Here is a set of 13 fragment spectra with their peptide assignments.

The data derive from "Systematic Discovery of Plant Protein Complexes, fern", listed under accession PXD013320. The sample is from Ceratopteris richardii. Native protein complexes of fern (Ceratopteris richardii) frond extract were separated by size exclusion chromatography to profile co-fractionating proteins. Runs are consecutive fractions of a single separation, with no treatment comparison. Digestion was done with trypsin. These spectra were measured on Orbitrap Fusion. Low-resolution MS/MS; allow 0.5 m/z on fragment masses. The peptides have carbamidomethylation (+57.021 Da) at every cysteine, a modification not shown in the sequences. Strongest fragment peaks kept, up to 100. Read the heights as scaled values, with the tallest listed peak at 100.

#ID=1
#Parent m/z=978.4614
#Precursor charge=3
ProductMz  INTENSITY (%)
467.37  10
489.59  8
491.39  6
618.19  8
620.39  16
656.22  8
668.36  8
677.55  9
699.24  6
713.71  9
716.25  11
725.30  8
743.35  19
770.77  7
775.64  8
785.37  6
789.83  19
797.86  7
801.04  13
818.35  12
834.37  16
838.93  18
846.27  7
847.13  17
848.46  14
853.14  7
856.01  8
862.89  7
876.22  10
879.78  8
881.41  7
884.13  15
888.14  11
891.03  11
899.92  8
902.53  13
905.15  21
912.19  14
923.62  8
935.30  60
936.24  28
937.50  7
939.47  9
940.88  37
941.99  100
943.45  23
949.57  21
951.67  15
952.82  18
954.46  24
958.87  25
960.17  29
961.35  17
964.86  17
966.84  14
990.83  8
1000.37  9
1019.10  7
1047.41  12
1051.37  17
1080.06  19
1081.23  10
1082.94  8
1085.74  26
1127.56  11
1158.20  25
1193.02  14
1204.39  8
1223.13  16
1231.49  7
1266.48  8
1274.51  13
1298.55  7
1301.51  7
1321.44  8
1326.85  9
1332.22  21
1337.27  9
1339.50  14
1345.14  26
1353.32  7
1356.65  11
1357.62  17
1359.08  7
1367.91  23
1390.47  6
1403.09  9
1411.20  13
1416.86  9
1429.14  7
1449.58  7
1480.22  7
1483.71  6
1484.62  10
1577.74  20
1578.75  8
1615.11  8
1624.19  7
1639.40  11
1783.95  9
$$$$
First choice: ISADYLIHEQSVQQQEETSQEDEKV (0.90)
Modified residues: none
Mass error: +1.7 ppm
Share of listed intensity explained: 24%
Residues the ladder does not order: S2-D4, L6-S11, Q15-E17, S19-Q20, E21-V25
Matched peaks: 834.37 (y7), 935.30 (y8), 1321.44 (y11), 1449.58 (y12), 725.30 (y12++), 1577.74 (y13), 838.93 (y14++), 1193.02 (y20++), 1274.51 (y21++), 940.88 (y24+++), 1356.65 (b12), 1484.62 (b13), 743.35 (b13++), 1000.37 (b17++), 1158.20 (b20++), 1047.41 (y9-NH3), 937.50 (y16-H2O++), 797.86 (b14-H2O++), 936.24 (y8 isotope), 1578.75 (y13 isotope)

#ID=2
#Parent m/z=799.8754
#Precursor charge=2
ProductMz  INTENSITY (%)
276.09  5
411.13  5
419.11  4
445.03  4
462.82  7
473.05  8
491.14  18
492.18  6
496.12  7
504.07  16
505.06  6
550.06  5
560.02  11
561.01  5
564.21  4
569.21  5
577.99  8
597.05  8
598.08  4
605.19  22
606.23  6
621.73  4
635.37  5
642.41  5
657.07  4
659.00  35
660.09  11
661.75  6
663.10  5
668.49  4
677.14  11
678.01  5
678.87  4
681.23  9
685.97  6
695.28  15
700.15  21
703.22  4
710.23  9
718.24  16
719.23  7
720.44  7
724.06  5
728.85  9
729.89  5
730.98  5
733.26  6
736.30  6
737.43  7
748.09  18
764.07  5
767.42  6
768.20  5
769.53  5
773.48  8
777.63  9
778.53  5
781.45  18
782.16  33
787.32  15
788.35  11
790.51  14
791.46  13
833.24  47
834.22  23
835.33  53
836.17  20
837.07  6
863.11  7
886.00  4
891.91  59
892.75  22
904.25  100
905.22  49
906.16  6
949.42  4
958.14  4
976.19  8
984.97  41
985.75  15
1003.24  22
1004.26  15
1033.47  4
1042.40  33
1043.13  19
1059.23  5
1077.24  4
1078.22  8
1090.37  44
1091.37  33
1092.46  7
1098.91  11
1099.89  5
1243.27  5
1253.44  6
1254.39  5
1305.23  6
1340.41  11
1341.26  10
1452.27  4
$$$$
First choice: EESYSVADLTDIEK (0.99)
Modified residues: none
Mass error: +0.2 ppm
Share of listed intensity explained: 45%
Residues the ladder does not order: D11-I12, E13-K14
Matched peaks: 276.09 (y2), 504.07 (y4), 605.19 (y5), 718.24 (y6), 833.24 (y7), 904.25 (y8), 1003.24 (y9), 1090.37 (y10), 1253.44 (y11), 1340.41 (y12), 695.28 (b6), 700.15 (y6-H2O), 491.14 (b4-H2O), 577.99 (b5-H2O), 677.14 (b6-H2O), 748.09 (b7-H2O), 863.11 (b8-H2O), 976.19 (b9-H2O), 1077.24 (b10-H2O), 790.51 (prec-H2O++), 492.18 (b4-H2O isotope), 505.06 (y4 isotope), 606.23 (y5 isotope), 678.01 (b6-H2O isotope), 719.23 (y6 isotope), 834.22 (y7 isotope), 905.22 (y8 isotope), 1004.26 (y9 isotope), 1091.37 (y10 isotope), 1254.39 (y11 isotope), 1341.26 (y12 isotope)

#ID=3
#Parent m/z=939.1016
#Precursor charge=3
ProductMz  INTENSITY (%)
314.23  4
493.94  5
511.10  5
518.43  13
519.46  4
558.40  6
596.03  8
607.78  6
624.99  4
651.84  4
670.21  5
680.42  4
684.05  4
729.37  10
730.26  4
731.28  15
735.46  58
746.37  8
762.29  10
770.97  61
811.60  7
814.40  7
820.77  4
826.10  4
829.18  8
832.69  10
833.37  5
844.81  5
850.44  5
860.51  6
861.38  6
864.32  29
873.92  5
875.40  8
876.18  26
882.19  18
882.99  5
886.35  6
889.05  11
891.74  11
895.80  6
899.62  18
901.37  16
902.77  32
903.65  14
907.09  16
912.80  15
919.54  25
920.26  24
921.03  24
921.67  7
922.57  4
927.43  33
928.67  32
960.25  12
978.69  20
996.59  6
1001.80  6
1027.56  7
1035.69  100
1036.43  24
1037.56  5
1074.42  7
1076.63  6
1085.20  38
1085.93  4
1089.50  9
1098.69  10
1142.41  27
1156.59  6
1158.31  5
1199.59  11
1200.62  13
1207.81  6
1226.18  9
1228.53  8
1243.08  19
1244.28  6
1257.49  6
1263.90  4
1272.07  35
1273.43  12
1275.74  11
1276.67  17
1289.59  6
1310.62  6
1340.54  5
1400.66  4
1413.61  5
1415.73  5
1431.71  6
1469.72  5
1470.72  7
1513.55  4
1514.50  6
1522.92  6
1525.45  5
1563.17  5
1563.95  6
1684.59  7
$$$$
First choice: GDTGSDNVDVESVAPASVEQKPDDVER (0.99)
Modified residues: none
Mass error: +1.4 ppm
Share of listed intensity explained: 45%
Residues the ladder does not order: G1-D2, S12-V13, P15-V18, Q20-D23, D24-R27
Matched peaks: 518.43 (y4), 493.94 (y8++), 558.40 (y9++), 1469.72 (y13), 735.46 (y13++), 770.97 (y14++), 864.32 (y16++), 1035.69 (y19++), 1085.20 (y20++), 1142.41 (y21++), 1199.59 (y22++), 1243.08 (y23++), 829.18 (y23+++), 1272.07 (y24++), 882.19 (y25+++), 746.37 (b8), 861.38 (b9), 960.25 (b10), 1089.50 (b11), 1275.74 (b13), 919.54 (y17-H2O++), 729.37 (b8-NH3), 1257.49 (b13-H2O), 920.26 (y26+++ or y17-NH3++), 519.46 (y4 isotope)

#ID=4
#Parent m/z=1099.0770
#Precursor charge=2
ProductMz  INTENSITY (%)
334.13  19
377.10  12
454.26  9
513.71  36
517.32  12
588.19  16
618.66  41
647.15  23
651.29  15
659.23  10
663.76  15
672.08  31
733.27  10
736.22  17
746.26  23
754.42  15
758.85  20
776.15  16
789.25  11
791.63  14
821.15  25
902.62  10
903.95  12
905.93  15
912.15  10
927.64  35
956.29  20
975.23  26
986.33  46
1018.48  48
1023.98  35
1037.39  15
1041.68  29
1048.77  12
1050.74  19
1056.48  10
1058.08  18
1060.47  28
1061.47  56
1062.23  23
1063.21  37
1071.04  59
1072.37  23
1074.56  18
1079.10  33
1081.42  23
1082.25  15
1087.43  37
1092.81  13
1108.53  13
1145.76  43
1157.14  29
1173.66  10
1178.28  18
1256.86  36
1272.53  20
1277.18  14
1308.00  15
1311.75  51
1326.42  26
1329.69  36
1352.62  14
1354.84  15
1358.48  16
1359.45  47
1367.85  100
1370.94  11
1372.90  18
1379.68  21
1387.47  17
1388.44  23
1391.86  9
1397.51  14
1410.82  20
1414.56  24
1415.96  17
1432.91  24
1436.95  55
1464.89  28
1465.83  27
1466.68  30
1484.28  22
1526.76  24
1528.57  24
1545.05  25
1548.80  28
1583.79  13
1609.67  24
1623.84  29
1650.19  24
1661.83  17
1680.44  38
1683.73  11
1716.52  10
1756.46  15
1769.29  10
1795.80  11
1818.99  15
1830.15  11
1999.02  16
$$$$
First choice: [Acetyl]-ATLETNPVGVVATGIGSAPASSR (0.90)
Modified residues: acetylation on the N-terminus
Mass error: +0.4 ppm
Share of listed intensity explained: 8%
Residues the ladder does not order: A1-N6, P7-V8, A12-G14, I15-S17, P19-R23
Matched peaks: 517.32 (y5), 588.19 (y6), 1074.56 (y12), 1173.66 (y13), 1272.53 (y14), 1329.69 (y15), 672.08 (b6), 1352.62 (b14), 1609.67 (b17)

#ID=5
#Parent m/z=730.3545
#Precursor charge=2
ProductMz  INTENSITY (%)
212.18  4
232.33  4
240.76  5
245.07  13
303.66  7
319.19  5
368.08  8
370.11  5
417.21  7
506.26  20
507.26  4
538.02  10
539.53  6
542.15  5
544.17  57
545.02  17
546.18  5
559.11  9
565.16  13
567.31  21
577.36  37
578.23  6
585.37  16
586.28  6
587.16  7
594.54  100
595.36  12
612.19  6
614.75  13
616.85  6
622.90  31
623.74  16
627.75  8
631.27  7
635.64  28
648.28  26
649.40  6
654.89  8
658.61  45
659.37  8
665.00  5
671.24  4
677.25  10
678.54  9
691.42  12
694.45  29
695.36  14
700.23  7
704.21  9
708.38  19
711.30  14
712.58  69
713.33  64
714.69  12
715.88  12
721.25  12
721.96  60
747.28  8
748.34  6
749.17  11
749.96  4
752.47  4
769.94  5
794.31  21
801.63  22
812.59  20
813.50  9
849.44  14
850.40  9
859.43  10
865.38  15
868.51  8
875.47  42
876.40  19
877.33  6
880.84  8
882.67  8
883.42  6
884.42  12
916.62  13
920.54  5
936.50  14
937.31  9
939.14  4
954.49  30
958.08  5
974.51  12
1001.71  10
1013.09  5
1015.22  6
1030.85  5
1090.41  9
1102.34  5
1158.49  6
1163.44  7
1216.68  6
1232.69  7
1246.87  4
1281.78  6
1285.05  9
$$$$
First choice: EVEQVQVAATDDR (0.99)
Modified residues: none
Mass error: -0.4 ppm
Share of listed intensity explained: 23%
Residues the ladder does not order: E1-Q4, Q6-V7, T10-R13
Matched peaks: 506.26 (y4), 577.36 (y5), 648.28 (y6), 875.47 (y8), 974.51 (y9), 585.37 (b5), 812.59 (b7), 883.42 (b8), 954.49 (b9), 631.27 (y6-NH3), 567.31 (b5-H2O), 936.50 (b9-H2O), 721.25 (prec-H2O++), 507.26 (y4 isotope), 578.23 (y5 isotope), 586.28 (b5 isotope), 649.40 (y6 isotope), 813.50 (b7 isotope), 876.40 (y8 isotope), 937.31 (b9-H2O isotope)

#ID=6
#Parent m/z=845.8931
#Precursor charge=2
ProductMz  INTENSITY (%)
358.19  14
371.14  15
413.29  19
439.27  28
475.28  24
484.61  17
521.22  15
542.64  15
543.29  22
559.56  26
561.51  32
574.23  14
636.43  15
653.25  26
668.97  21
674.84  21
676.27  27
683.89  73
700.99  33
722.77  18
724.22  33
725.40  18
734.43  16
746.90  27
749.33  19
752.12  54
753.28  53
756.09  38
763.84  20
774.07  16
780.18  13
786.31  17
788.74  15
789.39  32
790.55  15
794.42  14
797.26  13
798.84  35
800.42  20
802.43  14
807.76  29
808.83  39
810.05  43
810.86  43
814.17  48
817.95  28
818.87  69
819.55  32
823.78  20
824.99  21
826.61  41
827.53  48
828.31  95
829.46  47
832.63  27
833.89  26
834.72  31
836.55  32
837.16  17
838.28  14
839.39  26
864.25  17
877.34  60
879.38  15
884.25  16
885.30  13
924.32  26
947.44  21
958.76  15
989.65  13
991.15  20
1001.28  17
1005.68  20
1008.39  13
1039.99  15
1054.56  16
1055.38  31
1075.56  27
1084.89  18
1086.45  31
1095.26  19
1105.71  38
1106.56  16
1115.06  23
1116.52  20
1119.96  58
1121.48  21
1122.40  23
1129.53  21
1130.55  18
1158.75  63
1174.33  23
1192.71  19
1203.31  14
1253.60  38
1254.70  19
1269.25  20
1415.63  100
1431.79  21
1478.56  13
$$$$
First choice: M[Oxidation]QYFDISNDPFLGK (0.90)
Modified residues: oxidation on M1
Mass error: +0.5 ppm
Share of listed intensity explained: 18%
Residues the ladder does not order: M1-Q2, Y3-F4, S7-N8, P10-K14
Matched peaks: 561.51 (y5), 676.27 (y6), 877.34 (y8), 1105.71 (y10), 1415.63 (y12), 700.99 (b5), 814.17 (b6), 543.29 (y5-H2O), 797.26 (b6-NH3), 884.25 (b7-NH3), 786.31 (a6), 439.27 (b3 or y8++), 836.55 (prec-H2O++), 1106.56 (y10 isotope)

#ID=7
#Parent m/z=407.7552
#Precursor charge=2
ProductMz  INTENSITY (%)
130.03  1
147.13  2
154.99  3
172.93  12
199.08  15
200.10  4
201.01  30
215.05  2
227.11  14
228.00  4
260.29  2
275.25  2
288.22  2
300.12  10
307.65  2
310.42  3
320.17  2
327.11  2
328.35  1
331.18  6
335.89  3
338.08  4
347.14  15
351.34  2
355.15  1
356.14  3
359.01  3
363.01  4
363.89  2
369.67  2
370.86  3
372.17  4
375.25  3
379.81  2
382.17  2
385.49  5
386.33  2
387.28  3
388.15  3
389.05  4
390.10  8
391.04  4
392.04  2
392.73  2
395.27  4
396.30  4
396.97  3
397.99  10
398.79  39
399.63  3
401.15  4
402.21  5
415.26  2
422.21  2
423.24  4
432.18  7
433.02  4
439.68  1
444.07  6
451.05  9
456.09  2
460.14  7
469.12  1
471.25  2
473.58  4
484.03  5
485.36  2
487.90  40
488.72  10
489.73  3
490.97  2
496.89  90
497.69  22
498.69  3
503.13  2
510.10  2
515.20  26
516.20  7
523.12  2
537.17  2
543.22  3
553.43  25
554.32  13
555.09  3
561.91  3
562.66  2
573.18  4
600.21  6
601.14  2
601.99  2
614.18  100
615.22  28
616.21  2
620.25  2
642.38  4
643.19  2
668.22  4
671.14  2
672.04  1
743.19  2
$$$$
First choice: AEVALALK (0.99)
Modified residues: none
Mass error: -0.2 ppm
Share of listed intensity explained: 36%
Residues the ladder does not order: A1-E2, A4-L5, A6-L7
Matched peaks: 331.18 (y3), 515.20 (y5), 614.18 (y6), 201.01 (b2), 300.12 (b3), 484.03 (b5), 668.22 (b7), 172.93 (a2), 398.79 (prec-H2O++), 516.20 (y5 isotope), 615.22 (y6 isotope)

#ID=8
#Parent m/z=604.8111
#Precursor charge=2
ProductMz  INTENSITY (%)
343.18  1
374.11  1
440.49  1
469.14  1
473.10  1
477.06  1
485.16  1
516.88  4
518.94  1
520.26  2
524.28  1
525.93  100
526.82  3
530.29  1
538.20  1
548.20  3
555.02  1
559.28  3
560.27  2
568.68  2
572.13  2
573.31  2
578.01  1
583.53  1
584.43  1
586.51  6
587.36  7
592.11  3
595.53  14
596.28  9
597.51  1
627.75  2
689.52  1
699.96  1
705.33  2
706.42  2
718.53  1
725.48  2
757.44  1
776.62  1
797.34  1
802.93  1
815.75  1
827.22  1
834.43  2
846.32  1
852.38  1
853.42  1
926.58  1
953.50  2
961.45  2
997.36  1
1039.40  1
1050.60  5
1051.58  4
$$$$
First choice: SAPTFTQLDTK (0.99)
Modified residues: none
Mass error: -0.7 ppm
Share of listed intensity explained: 61%
Residues the ladder does not order: S1-A2, T4-K11
Matched peaks: 953.50 (y8), 1050.60 (y9), 525.93 (y9++), 586.51 (y5-H2O), 516.88 (y9-H2O++), 595.53 (prec-H2O++), 1051.58 (y9 isotope)

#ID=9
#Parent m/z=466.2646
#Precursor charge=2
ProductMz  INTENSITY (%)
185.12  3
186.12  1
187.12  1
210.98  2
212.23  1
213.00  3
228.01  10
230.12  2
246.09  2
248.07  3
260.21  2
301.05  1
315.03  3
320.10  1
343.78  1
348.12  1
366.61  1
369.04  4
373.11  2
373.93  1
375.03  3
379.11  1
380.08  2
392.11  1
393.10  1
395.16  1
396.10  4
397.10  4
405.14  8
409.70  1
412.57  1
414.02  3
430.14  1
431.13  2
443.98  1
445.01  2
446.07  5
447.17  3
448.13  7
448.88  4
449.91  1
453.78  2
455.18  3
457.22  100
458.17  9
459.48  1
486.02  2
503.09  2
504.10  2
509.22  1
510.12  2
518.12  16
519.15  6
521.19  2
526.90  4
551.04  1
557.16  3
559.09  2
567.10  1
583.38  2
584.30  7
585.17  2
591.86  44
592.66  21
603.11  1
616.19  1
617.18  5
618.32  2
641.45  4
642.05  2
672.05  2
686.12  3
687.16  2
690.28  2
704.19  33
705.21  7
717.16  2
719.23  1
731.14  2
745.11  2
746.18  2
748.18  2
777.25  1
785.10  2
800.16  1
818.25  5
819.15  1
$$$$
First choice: INSVIGSGGK (0.99)
Modified residues: none
Mass error: +1.3 ppm
Share of listed intensity explained: 52%
Residues the ladder does not order: S7-K10
Matched peaks: 405.14 (y5), 518.12 (y6), 617.18 (y7), 704.19 (y8), 818.25 (y9), 228.01 (b2), 315.03 (b3), 414.02 (b4), 584.30 (b6), 210.98 (b2-NH3), 396.10 (b4-H2O), 397.10 (b4-NH3), 510.12 (b5-NH3), 457.22 (prec-H2O++), 519.15 (y6 isotope), 585.17 (b6 isotope), 618.32 (y7 isotope), 705.21 (y8 isotope), 819.15 (y9 isotope)

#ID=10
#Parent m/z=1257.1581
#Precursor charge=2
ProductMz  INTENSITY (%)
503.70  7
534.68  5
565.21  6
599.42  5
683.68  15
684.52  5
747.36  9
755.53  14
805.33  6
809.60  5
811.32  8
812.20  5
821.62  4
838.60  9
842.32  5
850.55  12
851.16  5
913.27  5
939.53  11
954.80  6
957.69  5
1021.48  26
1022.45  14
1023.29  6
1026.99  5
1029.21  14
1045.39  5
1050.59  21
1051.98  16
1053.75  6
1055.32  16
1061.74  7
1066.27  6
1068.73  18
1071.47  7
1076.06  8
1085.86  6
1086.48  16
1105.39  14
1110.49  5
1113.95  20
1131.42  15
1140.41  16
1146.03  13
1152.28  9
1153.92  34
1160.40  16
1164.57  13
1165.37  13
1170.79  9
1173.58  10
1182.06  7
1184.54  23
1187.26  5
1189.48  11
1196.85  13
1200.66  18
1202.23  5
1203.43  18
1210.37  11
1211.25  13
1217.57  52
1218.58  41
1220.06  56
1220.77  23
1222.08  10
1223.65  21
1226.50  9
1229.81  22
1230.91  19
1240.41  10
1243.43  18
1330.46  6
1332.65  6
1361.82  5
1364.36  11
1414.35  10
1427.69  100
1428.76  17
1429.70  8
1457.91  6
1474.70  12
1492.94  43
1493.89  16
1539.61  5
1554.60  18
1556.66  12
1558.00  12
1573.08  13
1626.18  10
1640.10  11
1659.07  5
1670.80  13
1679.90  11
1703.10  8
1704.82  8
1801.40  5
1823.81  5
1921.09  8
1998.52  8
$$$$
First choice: VISLGIGDTTEPIPVPITSAM[Oxidation]EEK (0.90)
Modified residues: oxidation on M21
Mass error: +1.4 ppm
Share of listed intensity explained: 30%
Residues the ladder does not order: V1-D8, P12-I13, P14-V15, P16-I17, T18-K24
Matched peaks: 811.32 (y7), 1021.48 (y9), 1217.57 (y11), 1427.69 (y13), 1556.66 (y14), 755.53 (b8), 1086.48 (b11), 1492.94 (b15), 1703.10 (b17), 565.21 (b6-H2O), 939.53 (b10-H2O), 1474.70 (b15-H2O), 812.20 (y7 isotope), 1022.45 (y9 isotope), 1218.58 (y11 isotope), 1428.76 (y13 isotope), 1493.89 (b15 isotope)

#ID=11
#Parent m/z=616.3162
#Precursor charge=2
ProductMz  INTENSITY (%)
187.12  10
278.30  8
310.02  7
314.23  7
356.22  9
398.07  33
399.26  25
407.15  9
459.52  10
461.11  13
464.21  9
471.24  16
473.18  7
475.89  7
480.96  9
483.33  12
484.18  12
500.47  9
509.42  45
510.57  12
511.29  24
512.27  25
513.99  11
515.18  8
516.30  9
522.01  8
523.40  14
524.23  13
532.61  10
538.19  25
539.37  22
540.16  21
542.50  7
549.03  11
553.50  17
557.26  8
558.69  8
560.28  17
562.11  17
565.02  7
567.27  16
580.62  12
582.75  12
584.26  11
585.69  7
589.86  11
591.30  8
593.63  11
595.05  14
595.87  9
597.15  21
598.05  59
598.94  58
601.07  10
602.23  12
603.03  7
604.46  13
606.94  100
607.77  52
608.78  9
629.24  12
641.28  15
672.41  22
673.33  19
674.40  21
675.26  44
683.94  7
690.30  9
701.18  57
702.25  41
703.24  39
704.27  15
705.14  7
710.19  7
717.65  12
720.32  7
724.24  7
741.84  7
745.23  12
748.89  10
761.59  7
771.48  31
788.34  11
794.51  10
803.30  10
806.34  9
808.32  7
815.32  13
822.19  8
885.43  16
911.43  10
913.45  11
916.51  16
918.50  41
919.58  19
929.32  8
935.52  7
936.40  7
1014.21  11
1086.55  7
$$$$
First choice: DVVM[Oxidation]VDPIEAK (0.99)
Modified residues: oxidation on M4
Mass error: +1.0 ppm
Share of listed intensity explained: 23%
Residues the ladder does not order: D1-V2, P7-I8, E9-K11
Matched peaks: 557.26 (y5), 672.41 (y6), 771.48 (y7), 918.50 (y8), 509.42 (y9++), 314.23 (b3), 461.11 (b4), 560.28 (b5), 675.26 (b6), 885.43 (b8), 187.12 (a2), 606.94 (prec-H2O++), 919.58 (y8 isotope)

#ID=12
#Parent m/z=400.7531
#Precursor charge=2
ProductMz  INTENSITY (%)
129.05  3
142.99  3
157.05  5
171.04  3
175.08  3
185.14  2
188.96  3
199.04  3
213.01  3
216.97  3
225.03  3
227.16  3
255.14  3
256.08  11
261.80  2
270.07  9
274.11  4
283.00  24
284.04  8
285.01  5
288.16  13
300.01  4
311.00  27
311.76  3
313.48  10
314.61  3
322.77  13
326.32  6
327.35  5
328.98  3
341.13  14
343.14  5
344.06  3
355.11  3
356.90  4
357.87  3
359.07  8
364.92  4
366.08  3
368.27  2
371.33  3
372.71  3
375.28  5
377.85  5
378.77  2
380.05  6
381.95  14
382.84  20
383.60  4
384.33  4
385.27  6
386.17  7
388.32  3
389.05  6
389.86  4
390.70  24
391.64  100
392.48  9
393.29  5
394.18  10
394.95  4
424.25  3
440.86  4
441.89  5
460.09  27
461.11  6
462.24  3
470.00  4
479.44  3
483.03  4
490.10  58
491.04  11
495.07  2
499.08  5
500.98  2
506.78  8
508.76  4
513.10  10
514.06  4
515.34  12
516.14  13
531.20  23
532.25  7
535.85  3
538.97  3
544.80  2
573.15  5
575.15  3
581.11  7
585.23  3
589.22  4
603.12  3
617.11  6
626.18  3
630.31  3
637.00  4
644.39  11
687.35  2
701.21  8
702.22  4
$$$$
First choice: VGLATAIR (0.99)
Modified residues: none
Mass error: +0.1 ppm
Share of listed intensity explained: 33%
Residues the ladder does not order: none
Matched peaks: 175.08 (y1), 288.16 (y2), 359.07 (y3), 460.09 (y4), 531.20 (y5), 644.39 (y6), 322.77 (y6++), 701.21 (y7), 270.07 (b3), 513.10 (b6), 341.13 (b4 or y3-H2O), 391.64 (prec-H2O++), 461.11 (y4 isotope), 514.06 (b6 isotope), 532.25 (y5 isotope), 702.22 (y7 isotope)

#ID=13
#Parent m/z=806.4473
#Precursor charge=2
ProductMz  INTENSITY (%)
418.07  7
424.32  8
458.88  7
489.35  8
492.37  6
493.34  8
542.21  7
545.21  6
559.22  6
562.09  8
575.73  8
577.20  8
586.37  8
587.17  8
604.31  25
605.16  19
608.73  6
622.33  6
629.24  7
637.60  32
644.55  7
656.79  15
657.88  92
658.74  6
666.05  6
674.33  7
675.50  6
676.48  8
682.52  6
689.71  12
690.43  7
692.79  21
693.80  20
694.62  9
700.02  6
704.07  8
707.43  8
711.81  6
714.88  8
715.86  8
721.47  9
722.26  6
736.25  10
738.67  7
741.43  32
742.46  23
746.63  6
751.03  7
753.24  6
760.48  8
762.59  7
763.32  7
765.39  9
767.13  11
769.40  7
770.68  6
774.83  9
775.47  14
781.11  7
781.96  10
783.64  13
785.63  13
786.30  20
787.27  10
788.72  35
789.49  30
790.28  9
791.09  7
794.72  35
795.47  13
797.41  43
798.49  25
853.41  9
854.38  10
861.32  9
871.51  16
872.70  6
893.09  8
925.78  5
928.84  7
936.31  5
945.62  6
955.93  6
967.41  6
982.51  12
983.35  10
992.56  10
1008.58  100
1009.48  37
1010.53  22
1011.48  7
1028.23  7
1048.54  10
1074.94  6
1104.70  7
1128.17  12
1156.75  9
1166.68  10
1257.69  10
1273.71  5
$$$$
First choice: VQQTFPAVPIIGDAR (0.90)
Modified residues: none
Mass error: +1.2 ppm
Share of listed intensity explained: 24%
Residues the ladder does not order: V1-F5, P6-V8, G12-R15
Matched peaks: 418.07 (y4), 644.55 (y6), 741.43 (y7), 1008.58 (y10), 604.31 (b5), 871.51 (b8), 586.37 (b5-H2O), 587.17 (b5-NH3), 853.41 (b8-H2O), 854.38 (b8-NH3), 797.41 (prec-H2O++), 872.70 (b8 isotope), 1009.48 (y10 isotope)